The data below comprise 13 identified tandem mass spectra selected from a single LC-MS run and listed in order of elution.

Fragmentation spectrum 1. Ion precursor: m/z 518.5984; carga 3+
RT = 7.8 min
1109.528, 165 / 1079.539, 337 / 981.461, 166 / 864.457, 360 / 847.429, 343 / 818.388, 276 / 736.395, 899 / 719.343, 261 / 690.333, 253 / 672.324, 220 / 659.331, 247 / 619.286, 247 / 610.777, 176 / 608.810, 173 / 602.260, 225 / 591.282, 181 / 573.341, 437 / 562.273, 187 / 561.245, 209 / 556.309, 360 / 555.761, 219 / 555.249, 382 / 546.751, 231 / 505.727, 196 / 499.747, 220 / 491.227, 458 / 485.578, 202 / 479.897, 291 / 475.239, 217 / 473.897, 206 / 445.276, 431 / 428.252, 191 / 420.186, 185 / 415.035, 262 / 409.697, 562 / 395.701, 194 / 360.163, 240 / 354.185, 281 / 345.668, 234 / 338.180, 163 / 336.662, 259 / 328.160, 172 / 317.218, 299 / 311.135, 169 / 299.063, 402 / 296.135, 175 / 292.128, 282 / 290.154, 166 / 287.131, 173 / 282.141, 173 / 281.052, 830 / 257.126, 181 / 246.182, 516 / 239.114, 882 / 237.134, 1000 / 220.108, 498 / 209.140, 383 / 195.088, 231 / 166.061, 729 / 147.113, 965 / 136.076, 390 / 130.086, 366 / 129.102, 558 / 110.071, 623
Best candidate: VHTHSQQYQQAVK (99%)
Error: -0.8 ppm; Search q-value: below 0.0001
Identified fragments:
b2 237.134
y1 147.113
y6 736.395
internal-HT 239.114
imm(H) 110.071
b7++ 409.697
y1-H2O 129.102
y2 246.182
b8++ 491.227
y5 573.341
y4 445.276
imm(Y) 136.076
a2 209.140
y1-NH3 130.086
y5-NH3 556.309
y7 864.457
y7-NH3 847.429
y9 1079.539
y3 317.218
internal-QY 292.128
b7 818.388
y12-NH3++ 719.343
b6-H2O++ 336.662
b6 690.333
b10++ 619.286
y11++ 659.331
b6++ 345.668
b9-NH3++ 546.751
b6-H2O 672.324
b4 475.239
y12+++ 485.578
y4-NH3 428.252
b5 562.273
internal-QQY 420.186
internal-QQ 257.126
b10-NH3++ 610.777
y10++ 608.810
internal-QQA 328.160
b8 981.461
b9 1109.528
b3 338.180

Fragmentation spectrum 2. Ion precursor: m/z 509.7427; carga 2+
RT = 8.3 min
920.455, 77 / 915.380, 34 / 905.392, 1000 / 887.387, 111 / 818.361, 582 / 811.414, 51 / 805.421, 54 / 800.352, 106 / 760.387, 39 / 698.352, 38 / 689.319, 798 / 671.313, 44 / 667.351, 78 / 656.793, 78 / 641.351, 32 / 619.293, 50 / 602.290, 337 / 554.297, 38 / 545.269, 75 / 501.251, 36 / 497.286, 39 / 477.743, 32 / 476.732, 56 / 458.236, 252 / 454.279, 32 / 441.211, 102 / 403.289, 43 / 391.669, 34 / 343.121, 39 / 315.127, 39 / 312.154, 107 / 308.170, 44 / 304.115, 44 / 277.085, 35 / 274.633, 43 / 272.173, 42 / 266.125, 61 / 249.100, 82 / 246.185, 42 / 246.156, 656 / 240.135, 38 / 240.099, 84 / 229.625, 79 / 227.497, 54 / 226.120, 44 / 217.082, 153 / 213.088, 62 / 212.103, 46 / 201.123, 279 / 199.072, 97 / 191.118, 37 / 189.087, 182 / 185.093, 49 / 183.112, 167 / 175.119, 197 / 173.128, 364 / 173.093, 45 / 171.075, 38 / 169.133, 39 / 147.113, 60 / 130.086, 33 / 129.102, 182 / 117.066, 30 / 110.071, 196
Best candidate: ISESGSPDAR (99%)
Error: -1.8 ppm; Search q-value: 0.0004
Identified fragments:
y9 905.392
y7 689.319
y2 246.156
y8 818.361
a2 173.128
y6 602.290
b2 201.123
y4 458.236
y1 175.119
internal-SE-CO 189.087
b2-H2O 183.112
internal-SE 217.082
y9-H2O 887.387
b3-H2O 312.154
y8-H2O 800.352
y4-NH3 441.211
internal-SE-H2O 199.072
y5 545.269
internal-PD 213.088
internal-SP 185.093
y7-H2O 671.313
internal-SES 304.115

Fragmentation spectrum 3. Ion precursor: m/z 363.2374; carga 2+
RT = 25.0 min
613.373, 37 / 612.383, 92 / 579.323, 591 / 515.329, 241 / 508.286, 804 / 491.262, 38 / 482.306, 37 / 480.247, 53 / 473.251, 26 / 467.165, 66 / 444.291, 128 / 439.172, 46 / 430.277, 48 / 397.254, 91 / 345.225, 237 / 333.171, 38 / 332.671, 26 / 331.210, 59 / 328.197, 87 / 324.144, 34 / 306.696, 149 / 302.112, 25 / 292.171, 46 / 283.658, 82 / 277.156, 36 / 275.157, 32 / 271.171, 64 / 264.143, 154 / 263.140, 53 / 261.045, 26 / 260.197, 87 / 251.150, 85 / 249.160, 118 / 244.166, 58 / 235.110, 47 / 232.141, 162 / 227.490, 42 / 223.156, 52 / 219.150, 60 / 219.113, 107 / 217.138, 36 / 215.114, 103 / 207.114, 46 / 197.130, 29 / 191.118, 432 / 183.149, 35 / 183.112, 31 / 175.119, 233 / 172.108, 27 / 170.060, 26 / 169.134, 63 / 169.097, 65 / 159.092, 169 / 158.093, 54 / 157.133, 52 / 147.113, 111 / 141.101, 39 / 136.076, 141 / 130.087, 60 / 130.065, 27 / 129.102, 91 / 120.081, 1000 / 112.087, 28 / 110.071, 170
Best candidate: LPALVGR (98%)
Error: +0.9 ppm; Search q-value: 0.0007
Identified fragments:
y5 515.329
y1 175.119
y2 232.141
y6++ 306.696
y4 444.291
y2-NH3 215.114
y6 612.383
y3 331.210
y1-NH3 158.093
a2 183.149
imm(R-NH3) 112.087

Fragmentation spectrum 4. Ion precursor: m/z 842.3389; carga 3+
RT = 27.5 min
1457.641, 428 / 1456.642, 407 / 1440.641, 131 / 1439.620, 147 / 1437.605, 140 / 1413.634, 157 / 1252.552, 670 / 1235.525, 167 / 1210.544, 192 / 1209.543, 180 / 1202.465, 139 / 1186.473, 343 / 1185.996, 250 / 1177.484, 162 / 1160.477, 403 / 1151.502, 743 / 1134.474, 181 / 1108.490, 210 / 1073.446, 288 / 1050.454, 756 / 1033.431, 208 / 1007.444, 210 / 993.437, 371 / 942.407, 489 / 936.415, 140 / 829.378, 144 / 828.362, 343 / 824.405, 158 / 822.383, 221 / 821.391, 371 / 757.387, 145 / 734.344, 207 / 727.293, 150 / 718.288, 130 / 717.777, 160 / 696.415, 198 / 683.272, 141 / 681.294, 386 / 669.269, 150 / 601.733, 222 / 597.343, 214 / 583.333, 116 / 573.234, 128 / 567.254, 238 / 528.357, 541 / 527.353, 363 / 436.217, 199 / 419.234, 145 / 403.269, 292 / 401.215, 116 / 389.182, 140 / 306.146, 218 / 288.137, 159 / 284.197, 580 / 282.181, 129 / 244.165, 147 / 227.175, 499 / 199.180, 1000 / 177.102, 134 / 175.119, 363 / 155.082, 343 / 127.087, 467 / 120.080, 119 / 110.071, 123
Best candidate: GPPSHGGHMDDGGYSMNFNMSSSR (99%)
Error: -0.2 ppm; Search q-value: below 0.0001
Identified fragments:
y8 942.407
a2 127.087
y10 1160.477
y6 681.294
y1 175.119
b2 155.082
y7 828.362
y9 1073.446
y5 567.254
b13++ 601.733
y4 436.217
b15-H2O++ 717.777
b14++ 683.272
y13 1437.605
b13 1202.465
b12++ 573.234
imm(H) 110.071
imm(F) 120.080

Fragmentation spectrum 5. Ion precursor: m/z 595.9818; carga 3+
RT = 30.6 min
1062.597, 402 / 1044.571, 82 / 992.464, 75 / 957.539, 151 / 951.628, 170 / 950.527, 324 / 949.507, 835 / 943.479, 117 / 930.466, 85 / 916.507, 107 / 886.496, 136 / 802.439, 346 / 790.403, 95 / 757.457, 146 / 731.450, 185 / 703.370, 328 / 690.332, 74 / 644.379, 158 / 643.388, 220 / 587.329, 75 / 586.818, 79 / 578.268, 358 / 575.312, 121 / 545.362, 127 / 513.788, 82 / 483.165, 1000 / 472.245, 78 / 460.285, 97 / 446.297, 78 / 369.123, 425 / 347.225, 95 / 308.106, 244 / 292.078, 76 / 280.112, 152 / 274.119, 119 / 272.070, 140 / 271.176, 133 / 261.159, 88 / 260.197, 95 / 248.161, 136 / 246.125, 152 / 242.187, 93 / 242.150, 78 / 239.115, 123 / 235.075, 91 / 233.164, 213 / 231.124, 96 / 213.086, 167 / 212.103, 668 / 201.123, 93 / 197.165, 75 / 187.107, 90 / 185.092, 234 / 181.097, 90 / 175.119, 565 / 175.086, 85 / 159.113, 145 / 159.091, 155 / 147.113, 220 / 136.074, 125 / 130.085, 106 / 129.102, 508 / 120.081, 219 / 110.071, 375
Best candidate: KHPDFASSGQWVVVTK (90%)
Error: +1.5 ppm; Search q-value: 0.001
Identified fragments:
y1-H2O 129.102
imm(H) 110.071
y13-H2O++ 703.370
y1 147.113
imm(F) 120.081
y6 731.450
imm(W) 159.091
y2 248.161
y5 545.362
y8 916.507
y1-NH3 130.085
y3 347.225
y4 446.297

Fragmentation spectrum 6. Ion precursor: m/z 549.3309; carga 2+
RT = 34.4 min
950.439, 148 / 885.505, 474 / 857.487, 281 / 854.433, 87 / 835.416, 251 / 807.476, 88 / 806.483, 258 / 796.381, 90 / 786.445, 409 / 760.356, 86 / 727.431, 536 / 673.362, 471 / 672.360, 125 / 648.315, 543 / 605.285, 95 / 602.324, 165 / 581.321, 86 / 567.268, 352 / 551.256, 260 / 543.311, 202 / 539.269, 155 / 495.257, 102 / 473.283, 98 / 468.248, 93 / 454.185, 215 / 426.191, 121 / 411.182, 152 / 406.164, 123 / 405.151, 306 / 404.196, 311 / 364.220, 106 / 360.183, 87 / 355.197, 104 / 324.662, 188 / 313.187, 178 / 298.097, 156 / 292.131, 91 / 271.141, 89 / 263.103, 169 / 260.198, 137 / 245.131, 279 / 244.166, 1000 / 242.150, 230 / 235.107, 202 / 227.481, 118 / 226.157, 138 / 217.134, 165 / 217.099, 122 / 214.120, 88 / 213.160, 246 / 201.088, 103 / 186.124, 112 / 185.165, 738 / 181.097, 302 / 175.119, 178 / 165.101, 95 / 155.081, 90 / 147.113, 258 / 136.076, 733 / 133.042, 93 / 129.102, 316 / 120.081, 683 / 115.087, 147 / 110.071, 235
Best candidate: LVGTPGAELLK (90%)
Error: -1.8 ppm; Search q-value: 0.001
Identified fragments:
a2 185.165
y7 727.431
y9 885.505
y1-H2O 129.102
y1 147.113
b2 213.160
y2 260.198
y7++ 364.220
Probably mixed in: GALALAEAVQR [z=2] - y1 175.119, b3 242.150, b4 313.187, y4 473.283, y5 602.324, y6 673.362, y7 786.445, y8 857.487

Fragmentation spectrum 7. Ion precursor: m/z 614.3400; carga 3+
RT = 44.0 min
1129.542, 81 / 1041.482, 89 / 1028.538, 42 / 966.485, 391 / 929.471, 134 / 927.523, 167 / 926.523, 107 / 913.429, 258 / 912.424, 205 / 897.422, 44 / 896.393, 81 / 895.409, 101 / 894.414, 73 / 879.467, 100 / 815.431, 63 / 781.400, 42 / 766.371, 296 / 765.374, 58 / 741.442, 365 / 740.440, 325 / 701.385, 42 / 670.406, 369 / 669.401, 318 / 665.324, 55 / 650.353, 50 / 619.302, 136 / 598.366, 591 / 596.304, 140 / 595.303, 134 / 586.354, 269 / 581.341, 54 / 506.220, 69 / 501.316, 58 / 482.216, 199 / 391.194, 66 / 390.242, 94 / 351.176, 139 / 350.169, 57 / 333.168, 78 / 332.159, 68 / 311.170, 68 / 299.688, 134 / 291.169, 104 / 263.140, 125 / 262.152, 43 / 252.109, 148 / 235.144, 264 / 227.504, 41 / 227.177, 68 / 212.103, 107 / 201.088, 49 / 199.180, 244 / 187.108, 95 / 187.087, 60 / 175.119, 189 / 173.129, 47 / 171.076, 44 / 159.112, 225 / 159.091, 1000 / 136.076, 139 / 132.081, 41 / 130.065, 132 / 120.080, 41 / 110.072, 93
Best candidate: LITSVAEVVNNDPVVGSK (90%)
Error: +2.2 ppm; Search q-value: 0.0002
Identified fragments:
y6 586.354
a2 199.180
y9 929.471
y3 291.169
y4-NH3++ 187.108
y4 390.242
b2 227.177
y8 815.431
y7 701.385
y10 1028.538
Probably mixed in: HNVMISTEWAAPNVLR [z=3] - y1 175.119, b2 252.109, y4 501.316, b5 595.303, y5 598.366, y7 740.440, b8 912.424, y8 926.523

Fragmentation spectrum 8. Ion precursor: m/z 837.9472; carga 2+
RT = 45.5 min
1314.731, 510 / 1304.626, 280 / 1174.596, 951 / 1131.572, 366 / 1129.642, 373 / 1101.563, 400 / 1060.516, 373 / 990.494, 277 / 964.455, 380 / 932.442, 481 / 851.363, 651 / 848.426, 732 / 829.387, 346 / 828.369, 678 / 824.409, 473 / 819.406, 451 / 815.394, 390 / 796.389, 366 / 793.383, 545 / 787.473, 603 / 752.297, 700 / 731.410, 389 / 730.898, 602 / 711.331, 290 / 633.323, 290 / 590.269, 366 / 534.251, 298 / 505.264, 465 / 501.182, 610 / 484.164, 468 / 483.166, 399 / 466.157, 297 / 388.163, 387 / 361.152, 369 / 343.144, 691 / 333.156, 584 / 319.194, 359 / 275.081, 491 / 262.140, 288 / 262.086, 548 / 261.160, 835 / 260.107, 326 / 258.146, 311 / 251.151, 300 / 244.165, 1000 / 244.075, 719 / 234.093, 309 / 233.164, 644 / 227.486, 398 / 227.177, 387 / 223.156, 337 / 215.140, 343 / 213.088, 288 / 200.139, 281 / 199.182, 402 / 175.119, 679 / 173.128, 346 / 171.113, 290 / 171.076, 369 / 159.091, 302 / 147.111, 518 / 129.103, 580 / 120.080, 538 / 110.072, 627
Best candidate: C(cam)TVANTQLGPYLLPK (90%)
Error: -0.7 ppm; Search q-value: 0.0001
Identified fragments:
y2 244.165
b2-H2O 244.075
b3-H2O 343.144
y7 787.473
a3 333.156
y1-H2O 129.103
b2 262.086
y1 147.111
y12 1314.731
y10 1129.642
b3 361.152
a2 234.093

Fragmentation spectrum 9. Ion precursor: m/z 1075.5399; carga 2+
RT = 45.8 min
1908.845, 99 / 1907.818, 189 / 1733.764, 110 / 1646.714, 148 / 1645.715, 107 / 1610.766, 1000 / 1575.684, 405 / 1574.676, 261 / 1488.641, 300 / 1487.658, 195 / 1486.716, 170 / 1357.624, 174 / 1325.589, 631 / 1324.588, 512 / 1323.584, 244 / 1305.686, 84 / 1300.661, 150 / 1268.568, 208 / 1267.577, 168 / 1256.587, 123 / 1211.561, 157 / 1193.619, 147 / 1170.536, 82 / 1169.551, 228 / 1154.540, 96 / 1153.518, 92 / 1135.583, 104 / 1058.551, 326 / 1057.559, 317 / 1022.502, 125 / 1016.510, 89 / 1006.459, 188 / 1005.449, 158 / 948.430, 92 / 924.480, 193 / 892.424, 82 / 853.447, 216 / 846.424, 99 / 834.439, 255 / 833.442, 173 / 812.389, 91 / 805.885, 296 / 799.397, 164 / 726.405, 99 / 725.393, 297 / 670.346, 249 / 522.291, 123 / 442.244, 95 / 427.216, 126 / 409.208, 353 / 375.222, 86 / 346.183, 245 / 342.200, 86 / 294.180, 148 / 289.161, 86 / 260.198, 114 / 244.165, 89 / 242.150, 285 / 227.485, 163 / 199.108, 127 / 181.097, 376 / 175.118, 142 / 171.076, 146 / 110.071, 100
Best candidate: DLPTIPGVTSPTGDEPPTEAR (90%)
Error: +5.3 ppm; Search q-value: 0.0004
Identified fragments:
y16 1610.766
b4-H2O 409.208
y16++ 805.885
y6 670.346
y11 1169.551
y13 1357.624
y7 799.397
y1 175.118
b4 427.216
b5-H2O 522.291
y12 1256.587
Probably mixed in: LQSSSASYGGGFGGGSC(cam)QLGGGR [z=2] - b2 242.150, y3 289.161, y4 346.183, y10 948.430, y11 1005.449, y15 1323.584

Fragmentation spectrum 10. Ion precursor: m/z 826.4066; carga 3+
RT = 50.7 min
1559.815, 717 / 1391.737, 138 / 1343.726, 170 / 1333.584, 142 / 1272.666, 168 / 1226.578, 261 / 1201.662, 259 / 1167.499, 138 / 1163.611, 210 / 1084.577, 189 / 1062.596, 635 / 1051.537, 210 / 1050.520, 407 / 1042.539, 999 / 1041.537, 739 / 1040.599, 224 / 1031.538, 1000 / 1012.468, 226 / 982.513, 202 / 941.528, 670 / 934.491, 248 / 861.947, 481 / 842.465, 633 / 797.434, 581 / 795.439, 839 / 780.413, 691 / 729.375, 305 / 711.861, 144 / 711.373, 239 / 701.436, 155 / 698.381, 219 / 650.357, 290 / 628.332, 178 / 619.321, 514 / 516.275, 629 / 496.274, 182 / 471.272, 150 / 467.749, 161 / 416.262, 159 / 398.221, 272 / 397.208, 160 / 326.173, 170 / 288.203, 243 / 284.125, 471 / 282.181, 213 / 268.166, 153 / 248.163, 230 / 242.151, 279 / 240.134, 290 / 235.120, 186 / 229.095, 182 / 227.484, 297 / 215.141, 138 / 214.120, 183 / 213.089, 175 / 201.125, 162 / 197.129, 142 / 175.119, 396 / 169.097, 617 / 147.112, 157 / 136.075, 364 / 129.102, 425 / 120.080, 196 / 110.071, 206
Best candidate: EKEQC(cam)C(cam)VSLAAGLPHFSAGIFR (90%)
Error: -0.5 ppm; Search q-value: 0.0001
Identified fragments:
y9 1031.538
y7-NH3 780.413
y9++ 516.275
y7 797.434
y1 175.119
y6 650.357
b2-H2O 240.134
internal-AGL 242.151
y11 1201.662
y8 934.491
imm(H) 110.071
imm(F) 120.080
y12-NH3++ 628.332
y13 1343.726
y12 1272.666
y8++ 467.749
internal-GLP 268.166
b12 1333.584
Probably mixed in: KEVGDVTIVVNNAGAIYPADLLSTKDEEITK [z=4] - y1 147.112, y2 248.163, b7 729.375, b8 842.465, b9 941.528, b10 1040.599, y10 1163.611, y14 1559.815

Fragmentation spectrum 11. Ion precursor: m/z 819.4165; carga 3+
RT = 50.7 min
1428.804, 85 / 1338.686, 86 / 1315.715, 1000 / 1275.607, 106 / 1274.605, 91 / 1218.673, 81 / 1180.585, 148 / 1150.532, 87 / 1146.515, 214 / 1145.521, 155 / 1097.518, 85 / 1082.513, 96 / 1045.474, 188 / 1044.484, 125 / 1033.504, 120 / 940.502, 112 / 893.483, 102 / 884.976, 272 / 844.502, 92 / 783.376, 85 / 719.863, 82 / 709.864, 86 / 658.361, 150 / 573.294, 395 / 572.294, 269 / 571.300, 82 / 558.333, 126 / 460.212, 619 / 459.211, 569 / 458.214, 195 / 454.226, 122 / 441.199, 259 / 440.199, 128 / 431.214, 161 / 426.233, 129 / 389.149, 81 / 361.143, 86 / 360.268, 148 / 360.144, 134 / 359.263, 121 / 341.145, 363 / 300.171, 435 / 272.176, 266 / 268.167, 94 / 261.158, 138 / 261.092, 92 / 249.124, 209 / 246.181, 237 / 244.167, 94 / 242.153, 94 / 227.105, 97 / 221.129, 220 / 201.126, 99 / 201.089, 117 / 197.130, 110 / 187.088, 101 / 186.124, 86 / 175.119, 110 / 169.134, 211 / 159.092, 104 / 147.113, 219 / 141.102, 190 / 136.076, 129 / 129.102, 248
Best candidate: LWMEQPENIPTC(cam)IALRPYPK (90%)
Error: -4.7 ppm; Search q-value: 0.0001
Identified fragments:
y11 1315.715
b2 300.171
internal-PEN 341.145
y15++ 884.976
a2 272.176
y1-H2O 129.102
y1 147.113
b3 431.214
y11++ 658.361
imm(Y) 136.076
internal-NIPT 426.233
y16-NH3++ 940.502
imm(W) 159.092
y2 244.167
y7 844.502
y12 1428.804
y10 1218.673
internal-MEQ 389.149

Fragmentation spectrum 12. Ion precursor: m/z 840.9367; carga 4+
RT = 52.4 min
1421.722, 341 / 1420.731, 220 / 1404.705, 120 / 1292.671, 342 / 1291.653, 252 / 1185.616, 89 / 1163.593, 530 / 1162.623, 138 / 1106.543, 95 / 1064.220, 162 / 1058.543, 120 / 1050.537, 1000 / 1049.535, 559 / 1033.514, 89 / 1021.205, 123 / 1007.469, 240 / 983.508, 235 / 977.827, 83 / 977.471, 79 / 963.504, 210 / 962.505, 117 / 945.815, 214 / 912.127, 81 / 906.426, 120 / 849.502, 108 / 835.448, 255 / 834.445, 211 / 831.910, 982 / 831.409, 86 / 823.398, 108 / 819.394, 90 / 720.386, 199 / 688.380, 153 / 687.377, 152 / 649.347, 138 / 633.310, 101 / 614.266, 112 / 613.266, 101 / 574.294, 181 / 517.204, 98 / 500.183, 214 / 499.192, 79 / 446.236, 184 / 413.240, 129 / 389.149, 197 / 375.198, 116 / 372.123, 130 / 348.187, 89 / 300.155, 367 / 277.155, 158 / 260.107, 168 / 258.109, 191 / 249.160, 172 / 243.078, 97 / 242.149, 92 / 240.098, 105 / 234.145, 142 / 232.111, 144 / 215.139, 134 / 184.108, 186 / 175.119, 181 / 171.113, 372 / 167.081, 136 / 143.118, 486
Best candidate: GIEILTDMSRPVELSDRETLLNSAATSLNSK (90%)
Error: -1.9 ppm; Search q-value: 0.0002
Identified fragments:
a2 143.118
b2 171.113
b3 300.155
y27+++ 983.508
y26+++ 945.815
y7 720.386
y29+++ 1064.220
y2 234.145
y6 649.347
b4 413.240
y28+++ 1021.205
y3 348.187
y25+++ 912.127
Probably mixed in: QMEQISQFLQAAER [z=2] - y1 175.119, b2 260.107, y3 375.198, b3 389.149, y4 446.236, b4 517.204, y5 574.294, y6 687.377, y7 834.445, y8 962.505, y9 1049.535, y10 1162.623

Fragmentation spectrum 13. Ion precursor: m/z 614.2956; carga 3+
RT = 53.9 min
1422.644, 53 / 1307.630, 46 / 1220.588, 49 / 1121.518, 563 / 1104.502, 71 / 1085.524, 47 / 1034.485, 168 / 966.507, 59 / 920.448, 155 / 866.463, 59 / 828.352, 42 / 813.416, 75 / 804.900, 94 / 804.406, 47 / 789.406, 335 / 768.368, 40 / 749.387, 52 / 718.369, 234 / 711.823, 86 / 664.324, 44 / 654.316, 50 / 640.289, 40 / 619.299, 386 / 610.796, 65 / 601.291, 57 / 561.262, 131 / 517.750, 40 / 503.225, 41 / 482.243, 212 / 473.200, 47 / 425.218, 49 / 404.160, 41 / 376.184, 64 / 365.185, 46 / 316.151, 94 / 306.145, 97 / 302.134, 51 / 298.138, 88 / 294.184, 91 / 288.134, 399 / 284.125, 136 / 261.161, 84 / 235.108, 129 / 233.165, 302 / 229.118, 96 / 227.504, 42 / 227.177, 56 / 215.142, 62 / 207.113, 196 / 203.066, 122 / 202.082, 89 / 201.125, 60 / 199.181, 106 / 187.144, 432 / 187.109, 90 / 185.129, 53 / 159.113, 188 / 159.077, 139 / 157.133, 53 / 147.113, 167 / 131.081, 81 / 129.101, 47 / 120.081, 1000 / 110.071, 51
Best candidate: ASFLDSVSNMAVHGMFK (99%)
Error: +0.1 ppm; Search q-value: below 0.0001
Identified fragments:
imm(F) 120.081
y10 1121.518
b3-H2O 288.134
y5 619.299
y7 789.406
internal-FL-CO 233.165
y6 718.369
y4 482.243
internal-SF-CO 207.113
y9 1034.485
y1 147.113
y8 920.448
b2 159.077
internal-DSV-H2O 284.125
y10++ 561.262
internal-SF 235.108
internal-DS 203.066
b3 306.145
internal-LD 229.118
internal-LDS 316.151
y2 294.184
internal-SN 202.082
internal-LDS-H2O 298.138
y13++ 711.823
internal-FL 261.161
a2 131.081
y10-NH3 1104.502
y11++ 610.796
internal-FLD 376.184
internal-LD-CO 201.125
y13 1422.644
internal-DSV 302.134
imm(H) 110.071
y12++ 654.316
y3 425.218
y11 1220.588
y1-H2O 129.101
y12 1307.630
internal-SNMA 404.160
y9++ 517.750
y14++ 768.368

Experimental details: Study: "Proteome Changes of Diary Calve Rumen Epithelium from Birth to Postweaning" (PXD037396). organism=Bos taurus. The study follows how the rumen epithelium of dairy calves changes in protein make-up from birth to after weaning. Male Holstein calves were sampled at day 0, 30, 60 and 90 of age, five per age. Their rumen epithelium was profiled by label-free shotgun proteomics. Sample conditions: strain: Holstein; material: rumen epithelium. Protease used: trypsin. Instrument used: Q Exactive HF. Fragmentation used: HCD.